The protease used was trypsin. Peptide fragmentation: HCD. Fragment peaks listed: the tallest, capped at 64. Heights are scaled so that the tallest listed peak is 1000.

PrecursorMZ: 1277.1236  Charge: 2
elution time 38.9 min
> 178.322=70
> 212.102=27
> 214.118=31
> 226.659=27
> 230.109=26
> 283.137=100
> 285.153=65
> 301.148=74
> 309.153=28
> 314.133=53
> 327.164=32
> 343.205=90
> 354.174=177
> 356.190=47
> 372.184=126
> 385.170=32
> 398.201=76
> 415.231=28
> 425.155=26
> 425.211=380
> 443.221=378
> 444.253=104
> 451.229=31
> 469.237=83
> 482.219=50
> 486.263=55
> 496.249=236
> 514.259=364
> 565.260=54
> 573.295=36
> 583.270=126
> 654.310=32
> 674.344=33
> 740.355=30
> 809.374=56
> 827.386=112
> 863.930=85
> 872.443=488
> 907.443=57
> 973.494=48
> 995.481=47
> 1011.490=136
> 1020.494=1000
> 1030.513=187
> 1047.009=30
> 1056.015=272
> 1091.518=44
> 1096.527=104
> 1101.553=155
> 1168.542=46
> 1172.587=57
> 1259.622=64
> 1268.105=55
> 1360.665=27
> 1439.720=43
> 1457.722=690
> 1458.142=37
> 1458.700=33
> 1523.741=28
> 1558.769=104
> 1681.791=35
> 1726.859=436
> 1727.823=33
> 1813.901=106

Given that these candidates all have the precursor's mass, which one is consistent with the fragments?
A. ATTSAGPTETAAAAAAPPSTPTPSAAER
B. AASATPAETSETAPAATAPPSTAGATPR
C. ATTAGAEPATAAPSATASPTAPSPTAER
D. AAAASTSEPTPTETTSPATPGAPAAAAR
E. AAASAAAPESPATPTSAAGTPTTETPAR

AAASAAAPESPATPTSAAGTPTTETPAR, option E.

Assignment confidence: very high
Annotated peaks: [(343.21, "y3+"), (444.25, "y4+"), (573.30, "y5+"), (674.34, "y6+"), (872.44, "y8+"), (973.49, "y9+"), (1030.51, "y10+"), (1101.55, "y11+"), (1172.59, "y12+"), (1259.62, "y13+"), (1360.67, "y14+"), (1457.72, "y15+"), (1558.77, "y16+"), (1726.86, "y18+"), (863.93, "y18++"), (1813.90, "y19+"), (907.44, "y19++"), (1020.49, "y21++"), (1056.02, "y22++"), (1091.52, "y23++"), (214.12, "b3+"), (301.15, "b4+"), (372.18, "b5+"), (443.22, "b6+"), (514.26, "b7+"), (740.36, "b9+"), (827.39, "b10+"), (995.48, "b12+"), (1096.53, "b13+"), (1523.74, "b18+"), (1681.79, "b20+"), (1439.72, "y15-H2O+"), (1011.49, "y21-H2O++"), (1047.01, "y22-H2O++"), (283.14, "b4-H2O+"), (354.17, "b5-H2O+"), (425.21, "b6-H2O+"), (496.25, "b7-H2O+"), (809.37, "b10-H2O+"), (415.23, "a6+"), (486.26, "a7+"), (1268.11, "prec-H2O++"), (314.13, "int PES"), (327.16, "int AGTP"), (385.17, "int APES"), (482.22, "int PESPA"), (583.27, "int PESPAT")]